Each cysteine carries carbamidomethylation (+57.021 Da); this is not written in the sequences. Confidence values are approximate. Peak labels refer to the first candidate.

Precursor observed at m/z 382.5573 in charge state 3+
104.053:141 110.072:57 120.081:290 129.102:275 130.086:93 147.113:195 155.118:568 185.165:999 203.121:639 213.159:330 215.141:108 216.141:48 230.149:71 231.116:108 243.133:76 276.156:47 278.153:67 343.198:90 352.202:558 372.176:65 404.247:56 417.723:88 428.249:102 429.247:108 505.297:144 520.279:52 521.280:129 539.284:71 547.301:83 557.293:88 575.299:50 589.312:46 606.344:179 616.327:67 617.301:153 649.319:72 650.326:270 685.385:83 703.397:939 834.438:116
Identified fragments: 104.053 = immonium M, 129.102 = y1-H2O+, 130.086 = y1-NH3+, 147.113 = y1+, 185.165 = a2+, 203.121 = internal-VM-CO, 213.159 = b2+, 230.149 = internal-TK, 231.116 = internal-VM, 276.156 = y2+, 343.198 = y6-H2O++, 352.202 = y6++, 404.247 = y3+, 417.723 = y7++, 428.249 = internal-PTTK, 505.297 = y4+, 557.293 = internal-PTTKE, 606.344 = y5+, 685.385 = y6-H2O+, 703.397 = y6+, 834.438 = y7+
Best candidate: VIVMPTTKEK
ID confidence: 0.99
Precursor mass error: -2.2 ppm
Share of listed intensity explained: 69%
Bond coverage: 8 of 9
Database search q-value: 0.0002
From protein: Isoleucine--tRNA ligase, mitochondrial (IARS2, Q9NSE4)
Location: 977-986
Taxon: Homo sapiens
Residues whose order the peaks leave open: V1-I2

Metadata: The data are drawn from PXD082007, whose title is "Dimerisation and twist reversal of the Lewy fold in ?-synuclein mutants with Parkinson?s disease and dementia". In terms of species, the sample is from Homo sapiens. Protease used: trypsin. Fragmentation = HCD.